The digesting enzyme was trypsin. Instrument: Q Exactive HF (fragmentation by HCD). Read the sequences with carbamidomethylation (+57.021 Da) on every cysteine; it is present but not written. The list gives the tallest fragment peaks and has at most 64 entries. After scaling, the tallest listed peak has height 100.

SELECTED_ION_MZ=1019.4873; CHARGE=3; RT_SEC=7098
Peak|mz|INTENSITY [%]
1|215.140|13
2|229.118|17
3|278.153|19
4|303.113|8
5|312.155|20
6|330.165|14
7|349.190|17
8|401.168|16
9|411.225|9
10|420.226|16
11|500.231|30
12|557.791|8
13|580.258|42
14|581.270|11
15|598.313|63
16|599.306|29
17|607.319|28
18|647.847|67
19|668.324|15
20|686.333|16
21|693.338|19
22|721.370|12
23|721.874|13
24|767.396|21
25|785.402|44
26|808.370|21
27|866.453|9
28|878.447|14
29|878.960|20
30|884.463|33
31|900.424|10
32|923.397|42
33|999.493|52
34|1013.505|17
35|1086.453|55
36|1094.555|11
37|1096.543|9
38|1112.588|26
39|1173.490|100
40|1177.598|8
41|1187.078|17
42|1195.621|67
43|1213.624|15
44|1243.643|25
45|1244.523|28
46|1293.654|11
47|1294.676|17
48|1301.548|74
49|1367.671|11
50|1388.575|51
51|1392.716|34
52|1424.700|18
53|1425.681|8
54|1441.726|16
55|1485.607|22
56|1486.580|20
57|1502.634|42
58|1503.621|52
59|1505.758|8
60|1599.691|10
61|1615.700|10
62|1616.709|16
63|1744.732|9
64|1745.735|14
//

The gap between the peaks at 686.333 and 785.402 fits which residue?
The gap is 99.069, which matches valine (V), residue mass 99.068.

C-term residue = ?
Lysine, K.

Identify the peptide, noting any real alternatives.
1. VPTSDVSVVDLTVELNSGASYDDICAAMK - 0.98

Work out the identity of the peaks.
278.153	y2 +MK
349.190	y3 +A
420.226	y4 +A
580.258	y5 +C
693.338	y6 +I
808.370	y7 +D
923.397	y8 +D
1086.453	y9 +Y
1173.490	y10 +S
1244.523	y11 +A
1301.548	y12 +G
1388.575	y13 +S
1502.634	y14 +N
1615.700	y15 +L
1744.732	y16 +E
500.231	b5
599.306	b6 +V
686.333	b7 +S
785.402	b8 +V
884.463	b9 +V
999.493	b10 +D
1112.588	b11 +L
1213.624	b12 +T
1441.726	b14 +VE
1485.607	y14-NH3
668.324	b7-H2O
767.396	b8-H2O
866.453	b9-H2O
1094.555	b11-H2O
1195.621	b12-H2O
1294.676	b13-H2O
215.140	LT internal
229.118	DL internal
303.113	CAA internal
312.155	DLT-H2O internal
330.165	DLT internal
401.168	PTSD internal
1616.709	y15 13C
1745.735	y16 13C

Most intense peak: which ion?
The annotation at m/z 1173.490 is y10, which stands for the last 10 residues (SYDDICAAMK), charge 1+.